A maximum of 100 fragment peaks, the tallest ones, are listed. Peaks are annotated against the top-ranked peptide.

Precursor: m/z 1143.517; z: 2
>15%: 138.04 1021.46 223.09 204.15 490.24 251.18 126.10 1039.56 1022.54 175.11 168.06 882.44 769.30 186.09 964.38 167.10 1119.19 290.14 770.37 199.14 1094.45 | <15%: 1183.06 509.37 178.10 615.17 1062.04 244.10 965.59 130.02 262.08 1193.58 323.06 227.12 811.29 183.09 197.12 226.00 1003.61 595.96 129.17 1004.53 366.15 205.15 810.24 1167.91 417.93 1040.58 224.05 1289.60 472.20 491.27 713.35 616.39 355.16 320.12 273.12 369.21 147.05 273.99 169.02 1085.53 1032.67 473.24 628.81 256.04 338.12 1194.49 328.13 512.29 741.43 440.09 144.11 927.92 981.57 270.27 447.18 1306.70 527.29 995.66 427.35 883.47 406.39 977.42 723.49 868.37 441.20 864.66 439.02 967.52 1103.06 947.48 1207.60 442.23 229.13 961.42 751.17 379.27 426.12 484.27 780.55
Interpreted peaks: 1021.46 is y(11)-H3PO4, 223.09 is a(2), 490.24 is y(4), 251.18 is b(2), 1022.54 is y(11)-H3PO4 13C, 175.11 is y(1), 882.44 is b(8), 769.30 is b(7), 964.38 is y(10)-H3PO4, 244.10 is y(2)-H2O, 262.08 is y(2), 1193.58 is y(13)-H3PO4, 811.29 is y(7), 472.20 is y(4)-H2O, 491.27 is y(4) 13C, 713.35 is y(7)-H3PO4, 320.12 is b(3)-H2O, 338.12 is b(3), 1194.49 is y(13)-H3PO4 13C, 512.29 is b(5), 741.43 is a(7), 1306.70 is y(14)-H3PO4, 995.66 is b(9), 883.47 is b(8) 13C, 977.42 is b(9)-H2O, 868.37 is y(8), 967.52 is a(9), 1207.60 is b(12)-NH3, 484.27 is a(5)
Best candidate: HISSSQELLGDGPPGPGS(ph)PMSR (98%)
PTMs: phosphorylation on S18; Calculated mass: 2285.0148 Da; Cleavages seen: 11 of 21; Source protein: Caskin-1 (Caskin1, Q6P9K8); Organism: Mus musculus; Measured neutral mass: 2285.019 Da; Stretches of unproven order: H1-I2, Q6-E7, G10-P14, P16-S18, P19-M20

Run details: Sample species: Mus musculus. The peptides were measured on Orbitrap Fusion Lumos. Expect fragment mass errors of up to 0.5 m/z.